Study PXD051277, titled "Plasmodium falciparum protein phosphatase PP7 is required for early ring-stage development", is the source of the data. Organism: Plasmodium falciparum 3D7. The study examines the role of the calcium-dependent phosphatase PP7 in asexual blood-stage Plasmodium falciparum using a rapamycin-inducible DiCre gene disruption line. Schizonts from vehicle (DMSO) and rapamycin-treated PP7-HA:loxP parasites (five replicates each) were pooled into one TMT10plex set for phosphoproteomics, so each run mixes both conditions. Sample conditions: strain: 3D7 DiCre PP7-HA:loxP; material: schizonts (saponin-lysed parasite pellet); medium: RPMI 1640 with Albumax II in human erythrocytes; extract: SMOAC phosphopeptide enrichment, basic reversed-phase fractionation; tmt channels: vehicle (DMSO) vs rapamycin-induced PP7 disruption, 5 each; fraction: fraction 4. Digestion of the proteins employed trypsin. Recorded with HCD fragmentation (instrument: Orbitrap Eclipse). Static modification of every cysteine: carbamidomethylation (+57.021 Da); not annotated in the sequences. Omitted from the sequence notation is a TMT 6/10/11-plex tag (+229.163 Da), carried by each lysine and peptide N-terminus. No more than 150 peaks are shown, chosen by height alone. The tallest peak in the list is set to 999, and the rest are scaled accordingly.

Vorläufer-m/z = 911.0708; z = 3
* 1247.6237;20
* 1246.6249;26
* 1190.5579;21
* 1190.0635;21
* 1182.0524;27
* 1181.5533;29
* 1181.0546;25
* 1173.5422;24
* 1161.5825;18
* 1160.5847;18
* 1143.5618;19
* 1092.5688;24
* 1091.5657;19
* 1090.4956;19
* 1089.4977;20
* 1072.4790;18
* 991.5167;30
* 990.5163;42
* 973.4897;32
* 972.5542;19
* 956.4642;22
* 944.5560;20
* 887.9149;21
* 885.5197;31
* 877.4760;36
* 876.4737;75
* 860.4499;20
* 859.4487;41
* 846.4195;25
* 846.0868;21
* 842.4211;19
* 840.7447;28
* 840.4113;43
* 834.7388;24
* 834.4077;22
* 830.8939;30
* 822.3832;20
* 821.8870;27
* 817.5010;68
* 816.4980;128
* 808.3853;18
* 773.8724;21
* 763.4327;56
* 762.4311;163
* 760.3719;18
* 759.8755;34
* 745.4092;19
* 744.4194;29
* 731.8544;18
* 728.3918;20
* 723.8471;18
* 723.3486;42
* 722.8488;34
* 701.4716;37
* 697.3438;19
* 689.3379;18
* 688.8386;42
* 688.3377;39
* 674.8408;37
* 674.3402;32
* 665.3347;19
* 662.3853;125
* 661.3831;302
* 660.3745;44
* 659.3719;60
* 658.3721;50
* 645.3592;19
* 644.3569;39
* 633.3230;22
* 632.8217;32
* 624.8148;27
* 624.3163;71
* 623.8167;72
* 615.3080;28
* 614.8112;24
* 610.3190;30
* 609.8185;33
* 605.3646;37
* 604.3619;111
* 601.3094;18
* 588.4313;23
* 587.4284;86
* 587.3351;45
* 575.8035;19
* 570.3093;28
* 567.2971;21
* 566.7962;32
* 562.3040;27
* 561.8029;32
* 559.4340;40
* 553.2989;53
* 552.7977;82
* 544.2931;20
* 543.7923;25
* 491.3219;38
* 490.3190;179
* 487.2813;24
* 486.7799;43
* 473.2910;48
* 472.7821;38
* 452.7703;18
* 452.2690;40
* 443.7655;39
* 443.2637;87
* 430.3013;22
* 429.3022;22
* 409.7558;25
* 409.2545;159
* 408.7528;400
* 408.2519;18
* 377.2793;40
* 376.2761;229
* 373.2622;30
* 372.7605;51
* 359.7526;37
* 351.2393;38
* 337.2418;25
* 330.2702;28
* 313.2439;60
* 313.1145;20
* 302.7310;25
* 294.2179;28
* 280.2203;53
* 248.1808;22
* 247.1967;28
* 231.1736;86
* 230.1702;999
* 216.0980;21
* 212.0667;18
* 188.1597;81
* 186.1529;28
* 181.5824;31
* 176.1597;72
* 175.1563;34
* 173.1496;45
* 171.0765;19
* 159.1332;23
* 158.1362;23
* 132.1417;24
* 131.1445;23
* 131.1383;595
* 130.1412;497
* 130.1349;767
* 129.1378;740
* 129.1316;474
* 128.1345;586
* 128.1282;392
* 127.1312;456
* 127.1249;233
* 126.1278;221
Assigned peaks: 126.1278 -> tag reporter, 127.1249 -> tag reporter, 127.1312 -> tag reporter, 128.1282 -> tag reporter, 128.1345 -> tag reporter, 129.1316 -> tag reporter, 129.1378 -> tag reporter, 130.1349 -> tag reporter, 130.1412 -> tag reporter, 131.1383 -> tag reporter, 131.1445 -> tag reporter, 132.1417 -> tag reporter isotope, 216.0980 -> int(TN), 230.1702 -> intact tag, 231.1736 -> intact tag isotope, 294.2179 -> b1²⁺, 351.2393 -> b2²⁺, 376.2761 -> y1, 377.2793 -> y1 isotope, 408.7528 -> b3²⁺, 409.2545 -> b3²⁺ isotope, 409.7558 -> b3²⁺ 2nd isotope, 443.2637 -> b4-H3PO4²⁺, 443.7655 -> b4-H3PO4²⁺ isotope, 473.2910 -> y2-NH3, 486.7799 -> b5-H3PO4²⁺, 487.2813 -> b5-H3PO4²⁺ isotope, 490.3190 -> y2, 491.3219 -> y2 isotope, 559.4340 -> a1, 566.7962 -> b6-H3PO4²⁺, 567.2971 -> b6-H3PO4²⁺ isotope, 587.3351 -> y3-NH3, 587.4284 -> b1, 588.4313 -> b1 isotope, 604.3619 -> y3, 605.3646 -> y3 isotope, 623.8167 -> b7-H3PO4²⁺, 624.3163 -> b7-H3PO4²⁺ isotope, 624.8148 -> b7-H3PO4²⁺ 2nd isotope, 644.3569 -> y4-NH3, 645.3592 -> y4-NH3 isotope, 661.3831 -> y4, 662.3853 -> y4 isotope, 688.3377 -> b8-H3PO4²⁺, 688.8386 -> b8-H3PO4²⁺ isotope, 689.3379 -> b8-H3PO4²⁺ 2nd isotope, 701.4716 -> b2, 744.4194 -> y5-H2O, 745.4092 -> y5-NH3, 762.4311 -> y5, 763.4327 -> y5 isotope, 816.4980 -> b3, 817.5010 -> b3 isotope, 859.4487 -> y6-NH3, 860.4499 -> y6-NH3 isotope, 876.4737 -> y6, 877.4760 -> y6 isotope, 885.5197 -> b4-H3PO4, 972.5542 -> b5-H3PO4, 973.4897 -> y7-NH3, 990.5163 -> y7, 991.5167 -> y7 isotope, 1091.5657 -> y8, 1092.5688 -> y8 isotope, 1160.5847 -> y9-H3PO4, 1161.5825 -> y9-H3PO4 isotope, 1246.6249 -> b7-H3PO4, 1247.6237 -> b7-H3PO4 isotope
Proposed sequence: KNDS[+79.9663]SCNES[+79.9663]TNNTGNNK, low, 50%; else KNDSS[+79.9663]CNES[+79.9663]TNNTGNNK, very low, 30%; else KNDS[+79.9663]SCNEST[+79.9663]NNTGNNK, very low, 10%; else KNDSS[+79.9663]CNEST[+79.9663]NNTGNNK, very low, 5%
The doubt is over which residue is modified.
Protein: ethanolamine-phosphate cytidylyltransferase (PF3D7_1347700, Q8IDM2)